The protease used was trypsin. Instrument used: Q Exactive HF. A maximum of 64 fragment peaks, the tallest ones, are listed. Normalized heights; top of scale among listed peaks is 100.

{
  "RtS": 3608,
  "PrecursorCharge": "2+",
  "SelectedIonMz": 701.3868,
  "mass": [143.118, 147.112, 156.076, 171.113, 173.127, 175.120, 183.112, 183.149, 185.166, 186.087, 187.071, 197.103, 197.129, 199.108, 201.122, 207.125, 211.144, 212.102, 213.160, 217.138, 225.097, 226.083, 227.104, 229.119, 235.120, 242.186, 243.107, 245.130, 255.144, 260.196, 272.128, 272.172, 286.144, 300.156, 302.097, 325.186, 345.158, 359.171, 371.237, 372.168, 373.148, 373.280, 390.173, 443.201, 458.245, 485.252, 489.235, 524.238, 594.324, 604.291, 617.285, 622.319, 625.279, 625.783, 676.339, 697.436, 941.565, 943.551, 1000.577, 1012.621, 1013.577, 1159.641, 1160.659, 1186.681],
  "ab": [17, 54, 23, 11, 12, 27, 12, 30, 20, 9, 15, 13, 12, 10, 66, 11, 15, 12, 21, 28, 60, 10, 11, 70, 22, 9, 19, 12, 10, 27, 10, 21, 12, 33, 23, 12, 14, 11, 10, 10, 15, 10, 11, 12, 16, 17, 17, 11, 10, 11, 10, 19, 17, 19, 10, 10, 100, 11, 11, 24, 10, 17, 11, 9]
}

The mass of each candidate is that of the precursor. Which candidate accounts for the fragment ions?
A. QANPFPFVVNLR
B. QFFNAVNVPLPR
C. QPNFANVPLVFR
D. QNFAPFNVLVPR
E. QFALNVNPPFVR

QNFAPFNVLVPR, candidate D. Ion matches (b and y): 1 for A, 2 for B, 1 for C, 8 for D and 1 for E.

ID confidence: confident
Annotation:
y1	175.120
b2-H2O	225.097
b2-NH3	226.083
b2	243.107
y2-NH3	255.144
y2	272.172
PFN internal	359.171
y3	371.237
b3-H2O	372.168
b3-NH3	373.148
b3	390.173
b4-H2O	443.201
y6	697.436
y8	941.565
y10	1159.641